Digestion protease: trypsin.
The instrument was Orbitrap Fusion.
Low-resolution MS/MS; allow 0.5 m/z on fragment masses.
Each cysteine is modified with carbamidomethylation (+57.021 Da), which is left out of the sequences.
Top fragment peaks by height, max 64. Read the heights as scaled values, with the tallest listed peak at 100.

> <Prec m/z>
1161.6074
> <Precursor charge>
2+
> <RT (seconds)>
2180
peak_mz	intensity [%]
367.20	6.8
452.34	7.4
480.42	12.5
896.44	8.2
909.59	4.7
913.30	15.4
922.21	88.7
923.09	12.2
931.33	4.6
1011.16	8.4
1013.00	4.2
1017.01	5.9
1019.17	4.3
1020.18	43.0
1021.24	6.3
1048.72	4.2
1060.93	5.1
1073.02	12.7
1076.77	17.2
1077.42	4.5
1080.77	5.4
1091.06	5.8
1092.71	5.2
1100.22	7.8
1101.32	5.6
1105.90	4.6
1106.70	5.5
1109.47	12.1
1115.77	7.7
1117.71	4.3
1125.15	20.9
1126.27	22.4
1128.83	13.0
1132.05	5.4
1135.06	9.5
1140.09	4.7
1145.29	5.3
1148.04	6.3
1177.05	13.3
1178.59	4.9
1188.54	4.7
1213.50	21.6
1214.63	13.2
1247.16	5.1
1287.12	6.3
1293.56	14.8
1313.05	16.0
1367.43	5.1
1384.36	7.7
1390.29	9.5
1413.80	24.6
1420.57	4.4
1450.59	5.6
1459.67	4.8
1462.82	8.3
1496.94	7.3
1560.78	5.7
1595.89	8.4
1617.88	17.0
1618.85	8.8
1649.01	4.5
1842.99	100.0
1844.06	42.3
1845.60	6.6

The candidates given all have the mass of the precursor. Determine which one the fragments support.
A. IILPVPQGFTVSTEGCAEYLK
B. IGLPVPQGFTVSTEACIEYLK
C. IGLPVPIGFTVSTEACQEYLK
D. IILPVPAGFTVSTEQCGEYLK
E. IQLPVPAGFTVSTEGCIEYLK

B - IGLPVPQGFTVSTEACIEYLK. Matching the b and y ions to the spectrum gives 1 for A, 14 for B, 5 for C, 3 for D and 3 for E.

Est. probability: 0.99
Marked peaks: 452.34 = a5 | 480.42 = b5 | 896.44 = y7 | 909.59 = b9 | 913.30 = y16-H2O++ | 922.21 = y16++ | 1011.16 = y18-H2O++ | 1020.18 = y18++ | 1076.77 = y19++ | 1092.71 = b11-NH3 | 1109.47 = y9-NH3 or b11 | 1213.50 = y10 | 1214.63 = y10 13C | 1413.80 = y12 | 1560.78 = y13 | 1617.88 = y14 | 1618.85 = y14 13C | 1842.99 = y16 | 1844.06 = y16 13C